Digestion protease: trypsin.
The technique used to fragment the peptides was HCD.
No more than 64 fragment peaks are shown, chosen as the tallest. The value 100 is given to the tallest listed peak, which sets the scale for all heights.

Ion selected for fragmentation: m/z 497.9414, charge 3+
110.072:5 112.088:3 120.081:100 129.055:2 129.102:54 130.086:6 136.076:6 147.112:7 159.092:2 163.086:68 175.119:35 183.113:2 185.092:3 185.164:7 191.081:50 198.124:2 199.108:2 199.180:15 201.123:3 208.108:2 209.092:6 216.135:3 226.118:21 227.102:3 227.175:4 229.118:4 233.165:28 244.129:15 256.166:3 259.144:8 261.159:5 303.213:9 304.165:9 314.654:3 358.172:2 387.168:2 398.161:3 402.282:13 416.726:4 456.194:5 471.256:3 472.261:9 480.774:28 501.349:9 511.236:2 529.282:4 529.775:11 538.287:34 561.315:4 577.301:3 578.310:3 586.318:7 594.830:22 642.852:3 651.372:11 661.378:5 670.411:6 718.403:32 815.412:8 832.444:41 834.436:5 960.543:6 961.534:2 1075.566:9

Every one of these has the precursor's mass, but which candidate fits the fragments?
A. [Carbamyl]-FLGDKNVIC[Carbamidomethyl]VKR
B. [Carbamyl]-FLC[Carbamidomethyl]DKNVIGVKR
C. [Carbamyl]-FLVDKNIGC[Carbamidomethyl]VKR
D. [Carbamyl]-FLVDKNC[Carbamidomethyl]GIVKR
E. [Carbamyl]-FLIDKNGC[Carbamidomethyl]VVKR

Answer: E, [Carbamyl]-FLIDKNGC[Carbamidomethyl]VVKR.

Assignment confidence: 0.99
Ion assignments:
112.088,R-NH3 immonium
120.081,F immonium
163.086,a1
175.119,y1
191.081,b1
199.180,internal-LI-CO
201.123,internal-ID-CO
216.135,internal-DK-CO
227.175,internal-LI
229.118,internal-ID
244.129,internal-DK
303.213,y2
304.165,b2
358.172,internal-DKN
402.282,y3
416.726,y7^2
471.256,internal-IDKN
472.261,y8-NH3^2
480.774,y8^2
501.349,y4
529.282,y9-H2O^2
529.775,y9-NH3^2
538.287,y9^2
586.318,y10-NH3^2
594.830,y10^2
642.852,y11-NH3^2
651.372,y11^2
661.378,y5
718.403,y6
815.412,y7-NH3
832.444,y7
960.543,y8
1075.566,y9